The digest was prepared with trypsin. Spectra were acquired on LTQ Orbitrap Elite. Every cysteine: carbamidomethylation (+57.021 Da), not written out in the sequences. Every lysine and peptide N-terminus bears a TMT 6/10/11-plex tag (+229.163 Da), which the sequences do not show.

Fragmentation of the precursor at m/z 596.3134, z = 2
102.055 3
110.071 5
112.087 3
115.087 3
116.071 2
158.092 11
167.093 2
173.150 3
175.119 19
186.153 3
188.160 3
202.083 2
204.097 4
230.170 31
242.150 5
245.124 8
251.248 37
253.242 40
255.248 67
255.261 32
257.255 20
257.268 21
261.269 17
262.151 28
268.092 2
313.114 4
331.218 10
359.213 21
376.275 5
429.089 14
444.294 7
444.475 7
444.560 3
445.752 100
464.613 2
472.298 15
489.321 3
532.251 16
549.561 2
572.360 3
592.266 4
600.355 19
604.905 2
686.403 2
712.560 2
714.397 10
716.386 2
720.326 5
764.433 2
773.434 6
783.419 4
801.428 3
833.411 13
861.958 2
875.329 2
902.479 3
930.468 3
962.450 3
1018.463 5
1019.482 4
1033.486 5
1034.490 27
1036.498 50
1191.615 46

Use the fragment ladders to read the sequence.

The precursor, m/z 596.3134 with charge state 2+, has neutral mass 1190.612 Da.

For the y series, read from the C-terminus and start from water plus a proton (19.018):
y1 175.119: +156.101 = R
y2 262.151: +87.032 = S
y ion 592.266: +330.115 = an open gap
y ion 720.326: +128.060 = Q
y ion 833.411: +113.085 = L/I
What remains between the final y ion and the whole peptide (MH+)? 358.21 = E with the terminal +229.16

From a start of one proton (1.007), the b ions read from the N-terminal end:
b1 359.213: +358.206 = E with the terminal +229.16
b2 472.298: +113.085 = L/I
b3 600.355: +128.057 = Q
b4 714.397: +114.042 = N
b5 801.428: +87.031 = S
b6 930.468: +129.040 = E
Interval from the last b ion to the full peptide (MH+ less H2O): 243.14 = maybe R + S; order not shown

Matched to ELQNSESR, 1190.609 Da calc. These steps cannot tell L from I.

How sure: 99%
Assigned peaks: 102.055 = imm(E) | 112.087 = imm(R-NH3) | 158.092 = y1-NH3 | 175.119 = y1 | 230.170 = intact tag | 245.124 = y2-NH3 | 262.151 = y2 | 331.218 = a1 | 359.213 = b1 | 472.298 = b2 | 572.360 = a3 | 592.266 = y5 | 600.355 = b3 | 686.403 = a4 | 714.397 = b4 | 720.326 = y6 | 773.434 = a5 | 783.419 = b5-H2O | 801.428 = b5 | 833.411 = y7 | 902.479 = a6 | 930.468 = b6 | 1191.615 = parent